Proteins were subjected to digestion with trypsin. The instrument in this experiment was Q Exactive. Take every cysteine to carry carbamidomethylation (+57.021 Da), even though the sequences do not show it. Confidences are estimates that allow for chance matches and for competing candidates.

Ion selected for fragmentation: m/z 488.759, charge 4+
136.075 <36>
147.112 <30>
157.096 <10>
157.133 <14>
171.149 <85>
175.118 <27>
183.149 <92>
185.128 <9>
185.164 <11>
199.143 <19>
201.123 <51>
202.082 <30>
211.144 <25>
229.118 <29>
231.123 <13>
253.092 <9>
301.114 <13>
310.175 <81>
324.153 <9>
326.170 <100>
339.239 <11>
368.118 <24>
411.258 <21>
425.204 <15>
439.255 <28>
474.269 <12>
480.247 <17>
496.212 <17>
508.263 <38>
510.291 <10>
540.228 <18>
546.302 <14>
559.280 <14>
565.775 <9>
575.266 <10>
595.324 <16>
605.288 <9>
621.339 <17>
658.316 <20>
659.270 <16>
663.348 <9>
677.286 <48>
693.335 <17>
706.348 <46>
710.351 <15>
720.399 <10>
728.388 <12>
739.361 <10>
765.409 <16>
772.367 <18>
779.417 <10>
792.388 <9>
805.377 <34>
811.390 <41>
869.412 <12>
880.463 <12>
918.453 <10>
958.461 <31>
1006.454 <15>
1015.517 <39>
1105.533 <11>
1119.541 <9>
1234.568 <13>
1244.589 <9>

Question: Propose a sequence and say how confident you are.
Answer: VVPIDIANDPIKHDDYK, 99%

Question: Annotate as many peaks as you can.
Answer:
y1 +K	147.112
y2 +Y	310.175
y3 +D	425.204
y4 +D	540.228
y5 +H	677.286
y6 +K	805.377
y8 +PI	1015.517
y8²⁺	508.263
y9²⁺ +D	565.775
y10 +N	1244.589
y11²⁺ +A	658.316
y13²⁺ +DI	772.367
b2 +VV	199.143
y5-H2O	659.270
y12-NH3²⁺	706.348
a2	171.149
AND internal	301.114
PID internal	326.170
PIK internal	339.239
HDD internal	368.118
PIDI internal	439.255
KHDD internal	496.212
PIDIA internal	510.291
Y immonium	136.075